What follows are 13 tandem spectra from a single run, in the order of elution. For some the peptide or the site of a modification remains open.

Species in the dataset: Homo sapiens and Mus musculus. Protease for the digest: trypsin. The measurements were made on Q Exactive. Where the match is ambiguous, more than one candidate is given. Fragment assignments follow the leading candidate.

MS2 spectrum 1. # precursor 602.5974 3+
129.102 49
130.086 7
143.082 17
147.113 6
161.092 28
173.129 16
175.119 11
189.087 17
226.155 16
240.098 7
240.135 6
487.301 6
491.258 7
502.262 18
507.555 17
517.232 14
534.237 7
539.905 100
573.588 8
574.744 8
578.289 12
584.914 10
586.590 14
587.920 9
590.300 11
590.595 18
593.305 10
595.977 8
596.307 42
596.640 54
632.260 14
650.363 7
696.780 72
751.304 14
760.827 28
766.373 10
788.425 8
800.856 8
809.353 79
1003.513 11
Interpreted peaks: 539.905 (y15+++); 809.353 (y15++); 696.780 (y13++); 760.827 (y14++); 161.092 (a2); 507.555 (y14+++); 189.087 (b2); 632.260 (y12++); 578.289 (y5); 175.119 (y1); 766.373 (y7); 573.588 (y16+++); 574.744 (y11++); 491.258 (y4)
Plausible peptides:
* STPKEDDSSASTSQSTR, carrying a sodium ion in place of a proton (+21.982 Da) at an undetermined site: very likely
From protein: Eukaryotic translation initiation factor 4B (EIF4B, P23588)

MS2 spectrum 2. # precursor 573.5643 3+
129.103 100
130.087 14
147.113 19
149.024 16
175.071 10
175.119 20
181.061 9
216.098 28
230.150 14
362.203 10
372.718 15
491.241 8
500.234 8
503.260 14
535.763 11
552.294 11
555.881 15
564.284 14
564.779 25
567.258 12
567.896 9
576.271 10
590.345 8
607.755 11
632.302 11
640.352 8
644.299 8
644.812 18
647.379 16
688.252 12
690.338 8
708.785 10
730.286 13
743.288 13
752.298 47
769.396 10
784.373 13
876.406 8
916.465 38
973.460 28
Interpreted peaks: 129.103 (y1-H2O); 752.298 (y15++); 216.098 (b2); 147.113 (y1); 130.087 (y1-NH3); 743.288 (y15-H2O++); 607.755 (y12++); 708.785 (y14++); 567.896 (precursor-NH3+++); 690.338 (y8)
Plausible peptides:
* SQSSDTEQQSPTSGGGK with a calcium ion in place of two protons (+37.947 Da); the site is not settled: toss-up

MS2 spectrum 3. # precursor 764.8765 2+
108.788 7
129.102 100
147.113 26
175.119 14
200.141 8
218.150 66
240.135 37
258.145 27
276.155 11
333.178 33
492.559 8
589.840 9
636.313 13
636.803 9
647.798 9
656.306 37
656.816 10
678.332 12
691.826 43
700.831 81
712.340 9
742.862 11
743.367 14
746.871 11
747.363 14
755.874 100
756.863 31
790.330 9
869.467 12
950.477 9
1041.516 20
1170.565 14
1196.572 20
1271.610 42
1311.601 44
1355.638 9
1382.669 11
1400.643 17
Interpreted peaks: 129.102 (y1-H2O); 755.874 (precursor-H2O++); 700.831 (y13++); 218.150 (y2); 1311.601 (b12); 691.826 (b13++); 1271.610 (y12); 240.135 (b2-H2O); 656.306 (b12++); 333.178 (y3); 258.145 (b2); 147.113 (y1); 1196.572 (b11); 1041.516 (y10); 1400.643 (y13); 1170.565 (y11); 636.313 (y12++); 647.798 (b12-NH3++); 200.141 (y2-H2O)
Plausible peptides:
* KETEGDVTSVKDAK + a sodium ion in place of a proton (+21.982 Da) (site open): very likely

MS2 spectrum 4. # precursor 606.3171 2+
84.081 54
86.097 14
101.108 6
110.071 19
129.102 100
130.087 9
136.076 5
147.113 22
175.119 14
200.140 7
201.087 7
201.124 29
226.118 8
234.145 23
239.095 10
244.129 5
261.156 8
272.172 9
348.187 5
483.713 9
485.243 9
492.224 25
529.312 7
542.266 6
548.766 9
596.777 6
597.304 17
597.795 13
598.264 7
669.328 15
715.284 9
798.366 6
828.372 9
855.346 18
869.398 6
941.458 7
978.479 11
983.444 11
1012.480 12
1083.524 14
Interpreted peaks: 129.102 (y1-H2O); 84.081 (immonium K-NH3); 234.145 (y2); 147.113 (y1); 597.304 (precursor-H2O++); 86.097 (immonium L/I); 1083.524 (y11); 597.795 (precursor-NH3++); 1012.480 (y10); 978.479 (b10); 715.284 (y7); 828.372 (y8); 130.087 (y1-NH3); 200.140 (b2); 941.458 (y9); 101.108 (a1); 542.266 (y11++)
Plausible peptides:
* KAAIISAEGDSK with a sodium ion in place of a proton (+21.982 Da) (unlocalised): very likely

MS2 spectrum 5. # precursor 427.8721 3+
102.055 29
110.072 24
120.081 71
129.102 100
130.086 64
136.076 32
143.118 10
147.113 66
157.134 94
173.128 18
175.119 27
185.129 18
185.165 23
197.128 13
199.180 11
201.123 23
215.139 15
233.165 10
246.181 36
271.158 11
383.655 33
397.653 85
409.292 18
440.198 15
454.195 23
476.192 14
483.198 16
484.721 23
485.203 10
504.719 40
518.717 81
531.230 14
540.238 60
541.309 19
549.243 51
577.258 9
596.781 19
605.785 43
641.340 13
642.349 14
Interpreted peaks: 129.102 (y1-H2O); 157.134 (a2); 147.113 (y1); 130.086 (y1-NH3); 540.238 (y10-H2O++); 549.243 (y10++); 605.785 (y11++); 246.181 (y2); 102.055 (immonium E); 596.781 (y11-H2O++); 185.129 (b2)
Plausible peptides:
* ALEAANGELEVK + a calcium ion in place of two protons (+37.947 Da) (site open): toss-up

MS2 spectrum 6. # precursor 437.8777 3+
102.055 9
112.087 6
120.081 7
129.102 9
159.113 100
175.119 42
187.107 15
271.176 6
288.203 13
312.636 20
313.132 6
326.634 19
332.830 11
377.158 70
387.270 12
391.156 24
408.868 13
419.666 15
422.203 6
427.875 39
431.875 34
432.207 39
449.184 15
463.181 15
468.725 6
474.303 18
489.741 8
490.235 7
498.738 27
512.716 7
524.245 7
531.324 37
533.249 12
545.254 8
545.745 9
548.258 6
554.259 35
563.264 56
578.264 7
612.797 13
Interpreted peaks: 159.113 (a2); 563.264 (y10++); 175.119 (y1); 432.207 (precursor-NH3+++); 531.324 (y5); 554.259 (y10-H2O++); 431.875 (precursor-H2O+++); 498.738 (y9++); 474.303 (y4); 187.107 (b2); 288.203 (y2); 612.797 (y11++); 408.868 (y11+++); 387.270 (y3); 332.830 (y9+++); 102.055 (immonium E); 489.741 (y9-H2O++); 271.176 (y2-NH3); 112.087 (immonium R-NH3)
Plausible peptides:
* SVEGLQEGSVLR, carrying a calcium ion in place of two protons (+37.947 Da) at an undetermined site: very likely

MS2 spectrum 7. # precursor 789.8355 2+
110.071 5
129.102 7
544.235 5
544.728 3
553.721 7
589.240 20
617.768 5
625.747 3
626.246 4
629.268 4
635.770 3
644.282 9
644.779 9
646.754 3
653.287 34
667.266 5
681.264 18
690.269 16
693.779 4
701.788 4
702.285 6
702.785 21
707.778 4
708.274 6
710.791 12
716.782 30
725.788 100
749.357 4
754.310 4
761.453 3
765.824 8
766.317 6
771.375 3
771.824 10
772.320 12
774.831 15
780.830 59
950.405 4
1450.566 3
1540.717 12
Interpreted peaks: no assignments
Plausible peptides: not identified

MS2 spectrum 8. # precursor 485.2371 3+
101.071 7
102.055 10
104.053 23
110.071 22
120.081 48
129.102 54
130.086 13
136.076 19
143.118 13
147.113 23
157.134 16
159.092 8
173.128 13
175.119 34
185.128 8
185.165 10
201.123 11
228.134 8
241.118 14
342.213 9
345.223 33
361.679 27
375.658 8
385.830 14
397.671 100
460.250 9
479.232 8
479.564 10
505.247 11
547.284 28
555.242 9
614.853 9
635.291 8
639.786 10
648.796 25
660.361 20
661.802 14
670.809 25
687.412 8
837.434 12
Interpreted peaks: 175.119 (y1); 345.223 (y3); 547.284 (y5); 670.809 (y12++); 660.361 (y6); 157.134 (a2); 661.802 (y12-H2O++); 479.564 (precursor-NH3+++); 460.250 (y4); 479.232 (precursor-H2O+++); 635.291 (y11++); 185.128 (b2); 101.071 (immonium Q)
Plausible peptides:
* IANLQTDLSDGLR and a calcium ion in place of two protons (+37.947 Da), position not fixed by the fragments: very likely

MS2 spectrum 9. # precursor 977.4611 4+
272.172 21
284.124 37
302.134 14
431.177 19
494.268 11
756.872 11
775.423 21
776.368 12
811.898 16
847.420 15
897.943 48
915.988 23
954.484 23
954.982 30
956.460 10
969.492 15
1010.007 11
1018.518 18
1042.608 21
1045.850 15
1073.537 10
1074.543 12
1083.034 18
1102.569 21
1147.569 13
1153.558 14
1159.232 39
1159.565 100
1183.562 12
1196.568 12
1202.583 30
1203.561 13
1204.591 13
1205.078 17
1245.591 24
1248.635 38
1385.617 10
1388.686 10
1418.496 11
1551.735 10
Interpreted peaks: 1159.565 (y31+++); 897.943 (y16++); 284.124 (b3-H2O); 1202.583 (y10); 954.982 (y17++ isotope); 1245.591 (y33+++); 954.484 (y17++); 431.177 (b4); 1083.034 (y19++); 1018.518 (y18++); 1205.078 (y21++); 811.898 (y14++); 1045.850 (y28+++); 847.420 (y15++); 302.134 (b3); 1147.569 (y20++); 1074.543 (y9 isotope); 1196.568 (y21-NH3++); 776.368 (y13++); 1010.007 (y18-NH3++); 1551.735 (y13); 1073.537 (y9); 1385.617 (b13); 1388.686 (y12)
Plausible peptides:
* ATEEPEDVRSEAALDQ(+0.98)EQITAAYSVEHNQLEAHPK: likely
* ATEEPEDVRSEAALDQEQITAAYSVEHNQLEAHPK at M+1: long shot
* ATEEPEDVR(+0.98)SEAALDQEQITAAYSVEHNQLEAHPK: long shot
From protein: Protein PRRC2C (PRRC2C, Q9Y520)

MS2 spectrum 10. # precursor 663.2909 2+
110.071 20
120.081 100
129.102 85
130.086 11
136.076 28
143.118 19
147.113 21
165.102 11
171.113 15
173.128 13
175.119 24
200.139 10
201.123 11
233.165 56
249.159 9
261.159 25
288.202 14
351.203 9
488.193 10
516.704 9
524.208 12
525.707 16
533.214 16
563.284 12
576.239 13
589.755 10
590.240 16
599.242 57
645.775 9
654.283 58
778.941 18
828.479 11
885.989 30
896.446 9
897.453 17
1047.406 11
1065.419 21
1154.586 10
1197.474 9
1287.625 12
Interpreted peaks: 120.081 (immonium F); 129.102 (y1-H2O); 654.283 (precursor-H2O++); 233.165 (a2); 136.076 (immonium Y); 261.159 (b2); 147.113 (y1); 1065.419 (y9); 533.214 (y9++); 173.128 (internal-LS-CO); 563.284 (y5); 524.208 (y9-H2O++); 130.086 (y1-NH3); 201.123 (internal-LS); 1047.406 (y9-H2O); 589.755 (y10++); 351.203 (y3)
Plausible peptides:
* FLSDVYPDGFK with a calcium ion in place of two protons (+37.947 Da) (unlocalised): very likely

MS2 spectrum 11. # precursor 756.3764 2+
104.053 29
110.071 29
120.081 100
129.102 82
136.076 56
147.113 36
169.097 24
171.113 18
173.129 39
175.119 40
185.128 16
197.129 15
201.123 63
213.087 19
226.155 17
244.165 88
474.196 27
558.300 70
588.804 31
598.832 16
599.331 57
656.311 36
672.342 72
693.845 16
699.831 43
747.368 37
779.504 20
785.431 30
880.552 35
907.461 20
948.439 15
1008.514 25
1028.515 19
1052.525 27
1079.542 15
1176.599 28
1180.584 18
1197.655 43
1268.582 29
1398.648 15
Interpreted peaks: 244.165 (y2); 129.102 (y1-H2O); 201.123 (b2); 699.831 (y13++); 173.129 (a2); 747.368 (precursor-H2O++); 147.113 (y1); 656.311 (y12++); 104.053 (immonium M); 1268.582 (b12); 1052.525 (y10); 1180.584 (y11); 226.155 (y2-H2O); 1398.648 (y13)
Plausible peptides:
* ISMQDVDLSLGSPK and a sodium ion in place of a proton (+21.982 Da), position not fixed by the fragments: toss-up

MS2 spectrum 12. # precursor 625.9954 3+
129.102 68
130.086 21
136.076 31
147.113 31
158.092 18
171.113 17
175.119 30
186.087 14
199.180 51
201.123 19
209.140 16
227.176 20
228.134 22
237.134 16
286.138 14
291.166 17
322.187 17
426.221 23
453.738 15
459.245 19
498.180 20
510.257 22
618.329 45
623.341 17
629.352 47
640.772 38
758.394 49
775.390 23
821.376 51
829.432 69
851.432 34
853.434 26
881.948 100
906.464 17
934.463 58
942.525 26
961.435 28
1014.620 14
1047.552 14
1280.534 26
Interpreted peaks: 881.948 (y16++); 829.432 (y7); 934.463 (b9); 821.376 (b8); 199.180 (internal-IL-CO); 758.394 (y6); 629.352 (y5); 851.432 (b16++); 175.119 (y1); 853.434 (y15++); 775.390 (y13++); 228.134 (b3); 227.176 (internal-IL); 459.245 (y3); 158.092 (y1-NH3); 322.187 (y2); 171.113 (b2); 906.464 (a9); 1047.552 (b10)
Plausible peptides:
* IGGVQQDTILAEGLHFR with a sodium ion in place of a proton (+21.982 Da) (unlocalised): very likely

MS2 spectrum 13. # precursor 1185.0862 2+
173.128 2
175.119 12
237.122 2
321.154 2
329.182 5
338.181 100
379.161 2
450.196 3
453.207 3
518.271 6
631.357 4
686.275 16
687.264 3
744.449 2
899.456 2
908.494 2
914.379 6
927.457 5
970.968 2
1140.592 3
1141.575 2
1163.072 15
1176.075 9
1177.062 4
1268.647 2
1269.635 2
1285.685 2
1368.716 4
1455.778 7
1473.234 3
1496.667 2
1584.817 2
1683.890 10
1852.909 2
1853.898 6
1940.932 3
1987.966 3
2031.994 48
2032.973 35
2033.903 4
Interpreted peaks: 338.181 (y2); 2031.994 (b19); 686.275 (b6); 175.119 (y1); 1683.890 (y15); 1176.075 (precursor-H2O++); 1455.778 (y13); 914.379 (b8); 453.207 (y3); 450.196 (b4); 1584.817 (y14); 237.122 (a2); 321.154 (y2-NH3); 1285.685 (y11); 379.161 (b3); 1268.647 (y11-NH3)
Plausible peptides:
* TYNAVDVEGLYTLGTVVVDYR with a sodium ion in place of a proton (+21.982 Da); the site is not settled: very likely